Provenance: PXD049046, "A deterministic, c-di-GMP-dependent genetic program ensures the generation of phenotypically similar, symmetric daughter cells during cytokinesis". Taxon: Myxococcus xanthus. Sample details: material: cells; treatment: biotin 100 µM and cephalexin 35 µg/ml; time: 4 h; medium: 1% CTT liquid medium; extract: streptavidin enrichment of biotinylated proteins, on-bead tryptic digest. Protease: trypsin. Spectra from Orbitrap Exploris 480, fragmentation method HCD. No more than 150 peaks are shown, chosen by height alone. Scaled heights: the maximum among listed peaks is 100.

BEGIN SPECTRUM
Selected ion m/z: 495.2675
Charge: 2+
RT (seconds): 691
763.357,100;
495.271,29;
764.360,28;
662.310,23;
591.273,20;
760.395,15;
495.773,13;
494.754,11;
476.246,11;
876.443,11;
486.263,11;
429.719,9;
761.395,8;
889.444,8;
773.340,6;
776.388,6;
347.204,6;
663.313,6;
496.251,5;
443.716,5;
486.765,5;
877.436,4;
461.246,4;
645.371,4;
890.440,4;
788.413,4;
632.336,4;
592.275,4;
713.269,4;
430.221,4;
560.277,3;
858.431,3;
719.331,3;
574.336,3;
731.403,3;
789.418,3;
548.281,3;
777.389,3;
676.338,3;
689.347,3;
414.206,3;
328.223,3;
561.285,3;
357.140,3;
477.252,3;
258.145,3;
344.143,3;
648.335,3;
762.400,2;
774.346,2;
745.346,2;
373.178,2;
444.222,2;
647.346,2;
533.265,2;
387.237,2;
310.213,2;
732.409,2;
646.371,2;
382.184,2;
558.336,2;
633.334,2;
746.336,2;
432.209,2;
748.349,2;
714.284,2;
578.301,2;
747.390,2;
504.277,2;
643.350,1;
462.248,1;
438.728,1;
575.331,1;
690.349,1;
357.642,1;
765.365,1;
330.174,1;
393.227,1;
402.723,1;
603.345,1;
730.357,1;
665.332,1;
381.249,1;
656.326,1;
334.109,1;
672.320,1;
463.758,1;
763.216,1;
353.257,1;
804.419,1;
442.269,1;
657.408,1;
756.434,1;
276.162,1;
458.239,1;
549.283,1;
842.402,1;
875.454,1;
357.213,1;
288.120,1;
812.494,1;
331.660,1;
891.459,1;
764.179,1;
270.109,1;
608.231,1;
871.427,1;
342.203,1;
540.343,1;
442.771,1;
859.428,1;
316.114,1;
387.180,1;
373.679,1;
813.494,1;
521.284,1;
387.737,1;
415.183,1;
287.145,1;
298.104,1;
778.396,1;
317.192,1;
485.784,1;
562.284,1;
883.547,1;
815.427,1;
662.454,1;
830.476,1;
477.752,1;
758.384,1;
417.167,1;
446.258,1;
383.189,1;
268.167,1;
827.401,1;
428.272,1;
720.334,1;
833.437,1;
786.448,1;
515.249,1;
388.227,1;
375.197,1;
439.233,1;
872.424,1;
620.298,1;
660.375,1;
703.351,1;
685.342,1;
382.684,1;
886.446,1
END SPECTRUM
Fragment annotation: y3 +TAR = 347.20 | y4 +E = 476.25 | y5 +D = 591.27 | y6 +A = 662.31 | y6++ = 331.66 | y7 +T = 763.36 | y7++ = 382.18 | y8 +L = 876.44 | y8++ = 438.73 | b3 +LLT = 328.22 | y3-NH3 = 330.17 | y4-H2O = 458.24 | y7-H2O = 745.35 | y7-NH3 = 746.34 | y7-H2O++ = 373.18 | y8-H2O = 858.43 | y8-H2O++ = 429.72 | b3-H2O = 310.21 | b4-H2O = 381.25 | precursor-H2O++ = 486.26 | internal TAD-H2O = 270.11 | internal TAD = 288.12 | internal ADE-H2O = 298.10 | internal ADE = 316.11 | y7-H2O++ 13C = 373.68 | y7++ 13C = 382.68 | y8-H2O++ 13C = 430.22 | y8++ 13C = 439.23 | y4 13C = 477.25 | precursor-H2O++ 13C = 486.77 | y5 13C = 592.28 | y6 13C = 663.31 | y7 13C = 764.36 | y7 13C2 = 765.37 | y8-H2O 13C = 859.43
Putative peptide: LLTADETAR
Posterior probability: 0.99
Next best: -
Chemical formula: C41H72N12O16
Residues the ladder does not order: T7-R9
Probably co-isolated: VEDALNATR (2+, m/z 494.76): b3 = 344.14 | b4 = 415.18 | y4 = 461.25 | y6 = 645.37 | y7 = 760.40